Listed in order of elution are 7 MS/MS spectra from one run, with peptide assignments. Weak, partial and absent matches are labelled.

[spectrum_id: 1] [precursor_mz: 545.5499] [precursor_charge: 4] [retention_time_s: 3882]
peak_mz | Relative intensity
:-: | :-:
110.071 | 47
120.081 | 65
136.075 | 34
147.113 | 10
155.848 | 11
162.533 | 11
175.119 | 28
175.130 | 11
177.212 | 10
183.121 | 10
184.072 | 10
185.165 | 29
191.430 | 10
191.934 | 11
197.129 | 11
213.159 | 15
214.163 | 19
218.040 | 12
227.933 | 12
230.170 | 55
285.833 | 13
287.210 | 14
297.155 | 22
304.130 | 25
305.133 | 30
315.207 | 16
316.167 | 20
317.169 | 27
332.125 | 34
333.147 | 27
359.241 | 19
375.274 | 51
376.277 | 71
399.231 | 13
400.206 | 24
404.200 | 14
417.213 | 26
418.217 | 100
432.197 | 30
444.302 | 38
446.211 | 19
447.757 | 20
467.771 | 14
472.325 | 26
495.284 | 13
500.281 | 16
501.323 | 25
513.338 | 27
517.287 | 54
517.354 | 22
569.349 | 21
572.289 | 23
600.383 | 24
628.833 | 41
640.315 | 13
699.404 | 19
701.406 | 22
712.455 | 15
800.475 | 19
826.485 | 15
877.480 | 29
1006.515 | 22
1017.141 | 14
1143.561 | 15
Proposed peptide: DHVYLQLHHLPPEQLAIR
How sure: 0.80
Runners-up: another sequence or form (prob. 0.20)
Precursor neutral mass: 2178.170 Da
Peaks accounted for: 175.119 y1, 359.241 y3, 472.325 y4, 600.383 y5, 826.485 y7, 1006.515 b8, 1143.561 b9, 572.289 b9++, 628.833 b10++, 110.071 imm. H, 136.075 imm. Y

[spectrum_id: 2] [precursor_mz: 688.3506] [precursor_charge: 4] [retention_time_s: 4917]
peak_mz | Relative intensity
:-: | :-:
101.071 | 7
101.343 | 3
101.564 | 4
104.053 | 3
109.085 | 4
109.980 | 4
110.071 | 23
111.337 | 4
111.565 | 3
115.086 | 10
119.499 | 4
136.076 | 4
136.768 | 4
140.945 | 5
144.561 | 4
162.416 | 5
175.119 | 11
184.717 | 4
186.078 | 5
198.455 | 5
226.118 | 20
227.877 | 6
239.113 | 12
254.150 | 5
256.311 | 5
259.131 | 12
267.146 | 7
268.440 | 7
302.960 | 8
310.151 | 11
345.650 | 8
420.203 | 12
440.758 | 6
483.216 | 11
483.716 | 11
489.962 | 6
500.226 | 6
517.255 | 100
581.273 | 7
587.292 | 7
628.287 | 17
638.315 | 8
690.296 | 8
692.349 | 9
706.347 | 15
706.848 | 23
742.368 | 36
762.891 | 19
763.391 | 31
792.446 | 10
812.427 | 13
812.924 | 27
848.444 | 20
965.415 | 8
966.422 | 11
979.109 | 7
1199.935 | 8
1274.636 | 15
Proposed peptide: THAHQDFQPVLHLVALNSPQPGGMR
How sure: 0.99
Cleavages seen: 13 of 24 | Precursor neutral mass: 2749.373 Da
Peaks accounted for: 175.119 y1, 420.203 y4, 517.255 y5, 259.131 y5++, 742.368 y7, 239.113 b2, 310.151 b3, 690.296 b6, 345.650 b6++, 965.415 b8, 483.216 b8++, 581.273 b10++, 1274.636 b11, 706.347 b12++, 762.891 b13++, 812.427 b14++, 500.226 y5-NH3, 628.287 y6-NH3, 226.118 internal-QP, 101.071 imm. Q, 104.053 imm. M, 110.071 imm. H, 483.716 b8++ isotope, 706.848 b12++ isotope, 763.391 b13++ isotope

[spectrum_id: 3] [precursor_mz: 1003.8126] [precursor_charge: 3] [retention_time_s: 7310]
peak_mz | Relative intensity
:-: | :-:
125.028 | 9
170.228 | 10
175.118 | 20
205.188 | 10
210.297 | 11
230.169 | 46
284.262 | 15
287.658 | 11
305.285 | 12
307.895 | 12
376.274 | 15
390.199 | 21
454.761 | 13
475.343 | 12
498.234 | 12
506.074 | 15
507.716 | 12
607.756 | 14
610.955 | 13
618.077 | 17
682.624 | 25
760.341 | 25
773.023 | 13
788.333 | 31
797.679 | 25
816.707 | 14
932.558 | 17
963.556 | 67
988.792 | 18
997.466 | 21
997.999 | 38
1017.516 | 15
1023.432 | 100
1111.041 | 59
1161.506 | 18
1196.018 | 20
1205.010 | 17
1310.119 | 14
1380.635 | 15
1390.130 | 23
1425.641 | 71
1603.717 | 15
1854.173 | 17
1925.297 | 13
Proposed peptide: (tmt)-C(cam)C(cam)THPEAERLSC(cam)AEDYLSVVLNR via the M+1 peak
How sure: 0.90
Cleavages seen: 8 of 22 | Precursor neutral mass: 3008.416 Da (M+1 peak)
Peaks accounted for: 175.118 y1, 963.556 y8, 997.999 y17++, 1111.041 y19++, 1310.119 y22++, 390.199 b1, 788.333 b4, 507.716 b6++, 607.756 b8++, 1023.432 b15++, 1161.506 b17++, 1205.010 b18++, 1196.018 b18-H2O++, 760.341 a4, 997.466 prec-H2O+++, 230.169 tag ion

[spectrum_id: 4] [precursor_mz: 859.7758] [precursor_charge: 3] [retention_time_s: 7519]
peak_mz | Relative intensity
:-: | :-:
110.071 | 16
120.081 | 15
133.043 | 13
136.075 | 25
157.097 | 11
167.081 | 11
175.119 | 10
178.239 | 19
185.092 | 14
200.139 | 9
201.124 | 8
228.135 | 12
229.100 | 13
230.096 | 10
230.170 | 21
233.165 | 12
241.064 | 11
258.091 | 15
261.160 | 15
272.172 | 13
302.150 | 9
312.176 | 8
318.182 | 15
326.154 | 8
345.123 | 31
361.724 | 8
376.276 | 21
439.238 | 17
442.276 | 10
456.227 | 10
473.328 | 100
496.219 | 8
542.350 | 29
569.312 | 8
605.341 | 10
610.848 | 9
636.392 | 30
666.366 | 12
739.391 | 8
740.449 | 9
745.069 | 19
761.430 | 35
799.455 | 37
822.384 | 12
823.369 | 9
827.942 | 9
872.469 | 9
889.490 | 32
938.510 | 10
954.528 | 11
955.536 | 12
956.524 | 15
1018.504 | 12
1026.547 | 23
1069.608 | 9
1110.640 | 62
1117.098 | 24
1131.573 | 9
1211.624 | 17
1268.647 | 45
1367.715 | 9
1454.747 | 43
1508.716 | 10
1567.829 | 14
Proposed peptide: C(cam)PSPPMINLISVGGQHQGVYGLPR
How sure: 0.99
Cleavages seen: 15 of 23 | Precursor neutral mass: 2576.306 Da
Peaks accounted for: 175.119 y1, 272.172 y2, 442.276 y4, 605.341 y5, 761.430 y7, 889.490 y8, 1026.547 y9, 1211.624 y11, 1268.647 y12, 1367.715 y13, 1454.747 y14, 1567.829 y15, 954.528 y18++, 1117.098 y21++, 745.069 y21+++, 258.091 b2, 345.123 b3, 872.469 y8-NH3, 133.043 a1, 230.096 a2, 326.154 internal-PPM, 439.238 internal-PPMI, 456.227 internal-PMIN, 569.312 internal-PMINL, 666.366 internal-PPMINL, 110.071 imm. H, 136.075 imm. Y

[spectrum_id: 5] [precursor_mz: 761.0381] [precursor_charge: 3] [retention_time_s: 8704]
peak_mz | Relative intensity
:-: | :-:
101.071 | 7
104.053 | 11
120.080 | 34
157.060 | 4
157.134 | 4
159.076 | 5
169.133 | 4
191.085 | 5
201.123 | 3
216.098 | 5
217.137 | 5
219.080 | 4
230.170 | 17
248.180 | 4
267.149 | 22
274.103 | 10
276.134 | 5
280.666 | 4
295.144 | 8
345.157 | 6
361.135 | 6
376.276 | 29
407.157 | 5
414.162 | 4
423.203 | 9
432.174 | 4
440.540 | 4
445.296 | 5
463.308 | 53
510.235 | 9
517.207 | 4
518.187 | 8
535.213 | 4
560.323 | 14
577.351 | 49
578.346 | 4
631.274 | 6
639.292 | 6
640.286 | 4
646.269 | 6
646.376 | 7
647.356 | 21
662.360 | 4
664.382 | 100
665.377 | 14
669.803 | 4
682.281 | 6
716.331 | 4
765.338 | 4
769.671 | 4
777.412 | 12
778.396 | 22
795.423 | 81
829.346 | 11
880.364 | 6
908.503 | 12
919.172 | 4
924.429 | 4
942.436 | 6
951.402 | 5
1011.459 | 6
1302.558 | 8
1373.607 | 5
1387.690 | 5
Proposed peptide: FFQSFGDLSSADAIMSNSK(tmt)
How sure: 0.99
Cleavages seen: 12 of 18 | Precursor neutral mass: 2280.092 Da
Peaks accounted for: 376.276 y1, 463.308 y2, 577.351 y3, 664.382 y4, 795.423 y5, 908.503 y6, 295.144 b2, 423.203 b3, 510.235 b4, 829.346 b7, 942.436 b8, 1302.558 b12, 1373.607 b13, 445.296 y2-H2O, 560.323 y3-NH3, 280.666 y3-NH3++, 646.376 y4-H2O, 647.356 y4-NH3, 777.412 y5-H2O, 778.396 y5-NH3, 639.292 b5-H2O, 924.429 b8-H2O, 1011.459 b9-H2O, 267.149 a2, 159.076 internal-SA, 191.085 internal-MS-CO, 201.123 internal-LS, 216.098 internal-QS, 219.080 internal-MS, 274.103 internal-SAD, 276.134 internal-FQ, 361.135 internal-SSAD, 407.157 internal-SFGD, 101.071 imm. Q, 104.053 imm. M, 120.080 imm. F, 230.170 tag ion

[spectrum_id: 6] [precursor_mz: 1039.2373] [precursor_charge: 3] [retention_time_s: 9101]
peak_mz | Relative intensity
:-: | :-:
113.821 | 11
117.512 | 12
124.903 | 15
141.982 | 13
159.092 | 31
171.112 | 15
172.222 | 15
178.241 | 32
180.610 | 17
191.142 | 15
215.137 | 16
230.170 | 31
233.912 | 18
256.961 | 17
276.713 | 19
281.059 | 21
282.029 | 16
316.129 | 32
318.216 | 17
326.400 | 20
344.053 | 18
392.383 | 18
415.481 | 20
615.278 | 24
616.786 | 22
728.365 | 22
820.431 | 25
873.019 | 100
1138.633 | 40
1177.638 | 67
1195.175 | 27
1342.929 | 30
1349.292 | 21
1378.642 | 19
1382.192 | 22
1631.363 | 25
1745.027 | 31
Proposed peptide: IGEWELIQESSVPLK(tmt)PLFGPGYTGIR
How sure: 0.60
Runners-up: another sequence or form (prob. 0.40)
Precursor neutral mass: 3114.690 Da
Peaks accounted for: 820.431 y8, 1177.638 y11, 1745.027 y14, 873.019 y14++, 171.112 b2, 615.278 b5, 728.365 b6, 159.092 imm. W, 230.170 tag ion

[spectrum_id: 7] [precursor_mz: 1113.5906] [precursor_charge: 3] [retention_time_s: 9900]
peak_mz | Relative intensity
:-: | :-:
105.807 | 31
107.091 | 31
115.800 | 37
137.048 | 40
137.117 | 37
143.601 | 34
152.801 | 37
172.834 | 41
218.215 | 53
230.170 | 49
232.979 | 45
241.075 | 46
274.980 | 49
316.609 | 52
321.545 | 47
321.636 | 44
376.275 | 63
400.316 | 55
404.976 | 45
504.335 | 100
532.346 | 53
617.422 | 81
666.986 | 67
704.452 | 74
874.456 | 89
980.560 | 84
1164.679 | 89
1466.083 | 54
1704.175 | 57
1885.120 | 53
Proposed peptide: (tmt)-SPIMADFSSQIRSN(deam)PELAALFESIQK(tmt)
How sure: 0.40
Runners-up: (tmt)-SPIMADFSSQ(deam)IRSNPELAALFESIQK(tmt) (prob. 0.15); (tmt)-SPIMADFSSQIRSNPELAALFESIQK(tmt) via the M+1 peak (prob. 0.05); another sequence or form (prob. 0.40)
Either deamidation, or the instrument picked a heavier isotope.
Precursor neutral mass: 3337.750 Da
Peaks accounted for, assuming the first: 376.275 y1, 504.335 y2, 617.422 y3, 704.452 y4, 980.560 y6, 1164.679 y8, 230.170 tag ion

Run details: Organism: Felis catus. Conditions of this sample: material: kidney medulla. The proteins were cleaved with trypsin. Instrument used: Orbitrap Fusion Lumos.